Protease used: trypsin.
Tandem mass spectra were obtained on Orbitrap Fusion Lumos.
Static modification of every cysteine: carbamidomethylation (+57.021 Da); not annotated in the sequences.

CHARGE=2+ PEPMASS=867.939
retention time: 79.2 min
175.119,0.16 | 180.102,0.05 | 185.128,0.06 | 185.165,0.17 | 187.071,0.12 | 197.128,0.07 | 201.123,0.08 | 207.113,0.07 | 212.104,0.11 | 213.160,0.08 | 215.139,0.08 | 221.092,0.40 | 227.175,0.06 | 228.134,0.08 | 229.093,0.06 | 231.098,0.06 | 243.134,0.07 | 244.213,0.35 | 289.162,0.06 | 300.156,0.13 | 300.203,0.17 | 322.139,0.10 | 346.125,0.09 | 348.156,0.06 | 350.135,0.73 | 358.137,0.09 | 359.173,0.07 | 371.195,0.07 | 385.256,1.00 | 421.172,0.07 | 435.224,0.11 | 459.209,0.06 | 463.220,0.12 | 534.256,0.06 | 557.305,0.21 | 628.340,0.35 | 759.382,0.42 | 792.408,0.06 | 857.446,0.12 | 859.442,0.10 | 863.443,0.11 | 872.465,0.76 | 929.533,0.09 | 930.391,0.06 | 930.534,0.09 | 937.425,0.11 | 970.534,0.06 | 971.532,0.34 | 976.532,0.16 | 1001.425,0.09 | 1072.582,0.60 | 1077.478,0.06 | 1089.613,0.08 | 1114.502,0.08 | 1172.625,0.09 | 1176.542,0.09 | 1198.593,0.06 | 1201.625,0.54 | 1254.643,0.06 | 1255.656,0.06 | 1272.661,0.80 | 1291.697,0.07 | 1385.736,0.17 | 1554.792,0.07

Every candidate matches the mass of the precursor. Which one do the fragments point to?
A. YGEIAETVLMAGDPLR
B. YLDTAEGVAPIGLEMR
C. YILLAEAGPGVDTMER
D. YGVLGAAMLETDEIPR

A.

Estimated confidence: 0.99
Fragment assignments: 175.119 is y_1 | 385.256 is y_3 | 557.305 is y_5 | 628.340 is y_6 | 759.382 is y_7 | 872.465 is y_8 | 971.532 is y_9 | 1072.582 is y_10 | 1201.625 is y_11 | 1272.661 is y_12 | 1385.736 is y_13 | 221.092 is b_2 | 350.135 is b_3 | 463.220 is b_4 | 534.256 is b_5 | 1254.643 is y_12-H2O | 1554.792 is y_15-NH3 | 322.139 is a_3 | 435.224 is a_4 | 185.128 is internal IA | 185.165 is internal VL-CO | 187.071 is internal GE | 201.123 is internal TV | 213.160 is internal VL | 215.139 is internal EI-CO | 231.098 is internal ET | 243.134 is internal EI | 300.156 is internal GEI | 371.195 is internal GEIA | 1255.656 is y_12-H2O isotope
Probably mixed in: GVASEAMILAATSLDGTK, charge 2, m/z 867.95; its peaks: 228.134 is b_3 | 792.408 is y_8 | 863.443 is y_9 | 976.532 is y_10 | 1089.613 is y_11 | 1291.697 is y_13